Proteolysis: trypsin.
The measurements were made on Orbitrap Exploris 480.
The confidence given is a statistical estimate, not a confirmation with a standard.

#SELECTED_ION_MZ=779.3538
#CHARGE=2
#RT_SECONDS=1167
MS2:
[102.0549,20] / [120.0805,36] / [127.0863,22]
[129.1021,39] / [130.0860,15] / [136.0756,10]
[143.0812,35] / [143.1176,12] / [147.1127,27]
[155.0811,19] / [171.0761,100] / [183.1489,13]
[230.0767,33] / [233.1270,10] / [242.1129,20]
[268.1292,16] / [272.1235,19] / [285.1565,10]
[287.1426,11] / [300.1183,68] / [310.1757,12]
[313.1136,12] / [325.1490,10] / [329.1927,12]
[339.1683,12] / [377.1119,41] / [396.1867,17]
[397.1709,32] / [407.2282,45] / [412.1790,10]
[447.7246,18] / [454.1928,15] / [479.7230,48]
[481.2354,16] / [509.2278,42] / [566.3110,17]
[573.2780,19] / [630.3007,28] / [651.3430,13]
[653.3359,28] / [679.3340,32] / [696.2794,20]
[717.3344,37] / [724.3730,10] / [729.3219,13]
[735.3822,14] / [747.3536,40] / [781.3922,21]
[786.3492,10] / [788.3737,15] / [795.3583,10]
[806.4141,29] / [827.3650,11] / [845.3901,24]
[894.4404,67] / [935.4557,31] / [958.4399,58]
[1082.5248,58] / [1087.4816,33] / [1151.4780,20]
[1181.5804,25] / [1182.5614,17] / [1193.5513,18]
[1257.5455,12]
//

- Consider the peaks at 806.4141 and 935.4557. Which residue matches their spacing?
  The match is glutamate (E): gap 129.0416, residue mass 129.0426.

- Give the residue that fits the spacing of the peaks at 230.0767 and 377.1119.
  The gap equals 147.0352 and corresponds to methionine (M) with oxidation, which has a residue mass of 147.0354.

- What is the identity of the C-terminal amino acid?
  Lysine (K)

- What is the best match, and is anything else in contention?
  1) DGGM(+15.99)VFEAGRDPYK	99%

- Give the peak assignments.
  147.1127 y1, 310.1757 y2, 407.2282 y3, 735.3822 y6, 806.4141 y7, 935.4557 y8, 1082.5248 y9, 230.0767 b3, 377.1119 b4, 1151.4780 b11, 129.1021 y1-H2O, 130.0860 y1-NH3, 313.1136 b4-CH4SO, 412.1790 b5-CH4SO, 1087.4816 b11-CH4SO, 747.3536 precursor-CH4SO^2, 102.0549 immonium E, 120.0805 immonium F, 136.0756 immonium Y